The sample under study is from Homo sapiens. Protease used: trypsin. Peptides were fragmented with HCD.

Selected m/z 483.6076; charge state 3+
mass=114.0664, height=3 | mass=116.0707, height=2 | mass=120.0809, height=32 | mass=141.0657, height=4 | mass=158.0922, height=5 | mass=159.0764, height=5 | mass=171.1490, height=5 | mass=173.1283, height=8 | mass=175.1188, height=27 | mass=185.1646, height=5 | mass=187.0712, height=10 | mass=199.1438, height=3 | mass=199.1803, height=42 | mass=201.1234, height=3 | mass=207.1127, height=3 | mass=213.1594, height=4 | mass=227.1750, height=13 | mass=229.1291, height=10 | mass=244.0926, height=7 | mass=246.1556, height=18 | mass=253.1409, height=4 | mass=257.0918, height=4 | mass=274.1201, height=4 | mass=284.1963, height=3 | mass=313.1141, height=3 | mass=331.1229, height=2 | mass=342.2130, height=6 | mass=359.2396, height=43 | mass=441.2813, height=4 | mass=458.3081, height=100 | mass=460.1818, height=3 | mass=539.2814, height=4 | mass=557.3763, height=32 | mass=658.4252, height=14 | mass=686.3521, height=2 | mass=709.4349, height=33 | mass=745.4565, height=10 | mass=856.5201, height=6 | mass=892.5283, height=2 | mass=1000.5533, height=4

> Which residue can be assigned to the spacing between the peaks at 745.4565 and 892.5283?
That is a gap of 147.0718, so it matches phenylalanine (F) (residue mass 147.0684).

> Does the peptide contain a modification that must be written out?
Negative.

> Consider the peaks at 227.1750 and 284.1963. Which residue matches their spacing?
A difference of 57.0213 is observed; it matches glycine (G), residue mass 57.0215.

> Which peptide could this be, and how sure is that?
ILGEGSFSTVVLAR 0.99

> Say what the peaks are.
175.1188  y(1) +R
246.1556  y(2) +A
359.2396  y(3) +L
458.3081  y(4) +V
557.3763  y(5) +V
658.4252  y(6) +T
745.4565  y(7) +S
892.5283  y(8) +F
227.1750  b(2) +IL
284.1963  b(3) +G
158.0922  y(1)-NH3
229.1291  y(2)-NH3
342.2130  y(3)-NH3
441.2813  y(4)-NH3
539.2814  b(6)-H2O
686.3521  b(7)-H2O
199.1803  a(2)
159.0764  internal-GE-CO
171.1490  internal-VV-CO
173.1283  internal-TV-CO
185.1646  internal-VL-CO
187.0712  internal-GE
199.1438  internal-VV
201.1234  internal-TV
213.1594  internal-VL
244.0926  internal-GEG
331.1229  internal-GEGS
120.0809  immonium F

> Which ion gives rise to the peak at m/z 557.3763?
The peak at m/z 557.3763 comes from y(5), that is, the last 5 residues (VVLAR), charge 1+.

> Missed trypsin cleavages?
No, none.